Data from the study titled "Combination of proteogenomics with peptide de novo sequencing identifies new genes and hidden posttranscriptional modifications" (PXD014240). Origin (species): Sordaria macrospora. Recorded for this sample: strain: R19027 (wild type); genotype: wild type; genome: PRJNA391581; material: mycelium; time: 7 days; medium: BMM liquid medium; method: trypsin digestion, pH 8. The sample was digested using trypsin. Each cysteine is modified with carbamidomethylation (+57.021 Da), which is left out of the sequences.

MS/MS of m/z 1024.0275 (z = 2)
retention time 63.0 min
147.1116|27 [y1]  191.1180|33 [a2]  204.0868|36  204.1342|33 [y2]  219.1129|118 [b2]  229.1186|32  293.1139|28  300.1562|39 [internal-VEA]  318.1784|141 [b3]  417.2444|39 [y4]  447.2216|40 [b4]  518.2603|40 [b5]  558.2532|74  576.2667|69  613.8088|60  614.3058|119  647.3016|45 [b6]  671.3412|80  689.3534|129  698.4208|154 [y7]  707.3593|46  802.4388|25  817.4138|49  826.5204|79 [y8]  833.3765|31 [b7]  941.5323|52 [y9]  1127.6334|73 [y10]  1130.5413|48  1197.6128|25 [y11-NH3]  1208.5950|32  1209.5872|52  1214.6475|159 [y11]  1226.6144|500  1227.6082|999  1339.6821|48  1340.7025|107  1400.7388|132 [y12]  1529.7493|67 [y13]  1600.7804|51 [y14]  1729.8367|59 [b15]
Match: AFVEAEWSWDKPALVNGK [90%]
Calculated monoisotopic mass: 2046.0211 Da; Backbone bonds with an ion: 14 of 17; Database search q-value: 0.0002; Source protein: Uncharacterized protein (SMACR_02671, A0A8S9A356); Protein's organism: Sordaria macrospora; Observed mass: 2046.040 Da